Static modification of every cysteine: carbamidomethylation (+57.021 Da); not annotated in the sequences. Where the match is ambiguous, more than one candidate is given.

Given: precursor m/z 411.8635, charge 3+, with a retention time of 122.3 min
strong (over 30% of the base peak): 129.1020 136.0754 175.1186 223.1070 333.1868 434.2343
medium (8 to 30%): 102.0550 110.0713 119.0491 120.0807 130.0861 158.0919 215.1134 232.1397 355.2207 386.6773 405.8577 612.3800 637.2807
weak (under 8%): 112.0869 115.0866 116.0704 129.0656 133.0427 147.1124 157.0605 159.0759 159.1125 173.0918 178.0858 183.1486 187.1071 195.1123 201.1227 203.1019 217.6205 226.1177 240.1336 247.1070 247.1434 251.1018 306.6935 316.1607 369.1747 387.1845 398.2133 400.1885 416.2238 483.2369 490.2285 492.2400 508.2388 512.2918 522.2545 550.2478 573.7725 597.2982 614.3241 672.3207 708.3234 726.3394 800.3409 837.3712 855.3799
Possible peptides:
1. SYKEEYTTGR [0.99]
Modified residues: none; Monoisotopic mass: 1232.5673 Da; Precursor error: +1.1 ppm; Explained intensity: 63%; Observed mass: 1232.569 Da; Residues whose order the peaks leave open: none
Marked peaks: y1 at 175.1186 | y2 at 232.1397 | y3 at 333.1868 | y4 at 434.2343 | y4²⁺ at 217.6205 | y5 at 597.2982 | y6 at 726.3394 | y7 at 855.3799 | y8²⁺ at 492.2400 | y9²⁺ at 573.7725 | b2 at 251.1018 | b4 at 508.2388 | b5 at 637.2807 | b6 at 800.3409 | y1-NH3 at 158.0919 | y2-NH3 at 215.1134 | y3-NH3 at 316.1607 | y4-H2O at 416.2238 | y6-H2O at 708.3234 | y7-H2O at 837.3712 | y8-H2O²⁺ at 483.2369 | b4-H2O at 490.2285 | a2 at 223.1070 | prec-H2O³⁺ at 405.8577 | internal TG at 159.0759 | internal TT at 203.1019 | internal KEE-H2O at 369.1747 | internal KEE at 387.1845 | internal YKEE at 550.2478 | immonium E at 102.0550 | immonium R-NH3 at 112.0869 | immonium Y at 136.0754

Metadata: The sample was prepared from Brugia malayi. Sample details: material: whole worms; time: adult male; treatment: PNGase F deglycosylation in 18O water; extract: total tryptic peptides (no enrichment). Proteins were proteolysed with trypsin. The mass spectrometer used for acquisition was Q Exactive.